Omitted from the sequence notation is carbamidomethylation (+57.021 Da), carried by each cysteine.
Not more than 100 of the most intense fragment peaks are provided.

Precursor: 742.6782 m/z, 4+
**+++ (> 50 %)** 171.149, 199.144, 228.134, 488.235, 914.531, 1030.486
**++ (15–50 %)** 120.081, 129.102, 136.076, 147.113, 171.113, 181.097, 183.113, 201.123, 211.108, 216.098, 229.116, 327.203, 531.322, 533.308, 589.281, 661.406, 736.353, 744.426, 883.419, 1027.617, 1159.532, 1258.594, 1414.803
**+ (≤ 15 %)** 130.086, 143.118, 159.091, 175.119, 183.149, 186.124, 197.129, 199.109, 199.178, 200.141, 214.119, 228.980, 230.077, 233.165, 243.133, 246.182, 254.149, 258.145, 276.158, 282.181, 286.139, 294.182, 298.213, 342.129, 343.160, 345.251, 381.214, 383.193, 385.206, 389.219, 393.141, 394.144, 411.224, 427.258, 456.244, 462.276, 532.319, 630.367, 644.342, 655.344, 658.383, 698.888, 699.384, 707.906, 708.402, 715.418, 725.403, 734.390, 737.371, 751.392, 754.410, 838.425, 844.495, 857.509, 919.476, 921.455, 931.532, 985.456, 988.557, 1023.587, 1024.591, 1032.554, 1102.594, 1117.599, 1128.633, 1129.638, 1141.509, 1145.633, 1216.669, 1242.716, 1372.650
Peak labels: y_1+ = 147.11, y_2+ = 246.18, y_3+ = 345.25, y_7+ = 744.43, y_8+ = 857.51, y_9+ = 914.53, y_10+ = 1027.62, y_12+ = 1242.72, b_2+ = 199.14, b_3+ = 298.21, b_4+ = 427.26, b_7+ = 655.34, b_8+ = 754.41, b_15+ = 1414.80, b_15++ = 707.91, y_1-H2O+ = 129.10, y_1-NH3+ = 130.09, a_2+ = 171.15, internal PLA = 282.18, internal VEG = 286.14, internal VEGG = 343.16, internal VVEG = 385.21, internal PGPPLA = 533.31, b_15++ M+1 = 708.40
Top hit: VVVEGGNVKPGPPLAPTLSQLGLNVGEVVK (firm, 99%)
Theoretical neutral mass: 2966.6805 Da
Explained intensity: 31%
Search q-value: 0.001
Neutral mass: 2966.684 Da
Order taken from the database: G5-N7, K9-A15, P16-L18, S19-Q20, N24-E27
Another precursor seems to contribute: LNVEFFFTPDEK, charge 2, m/z 743.37; its peaks: b_2+ = 228.13, y_2+ = 276.16, b_3+ = 327.20, b_4+ = 456.24, y_4+ = 488.24, y_5+ = 589.28, y_6+ = 736.35, y_7+ = 883.42, y_8+ = 1030.49, y_9+ = 1159.53, y_10+ = 1258.59, y_11+ = 1372.65

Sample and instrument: The sample: organism: Metallosphaera javensis; material: whole cells; treatment: none (host monoculture). Proteolysis was carried out with trypsin. The spectra come from Orbitrap Exploris 480, and fragmentation was by HCD.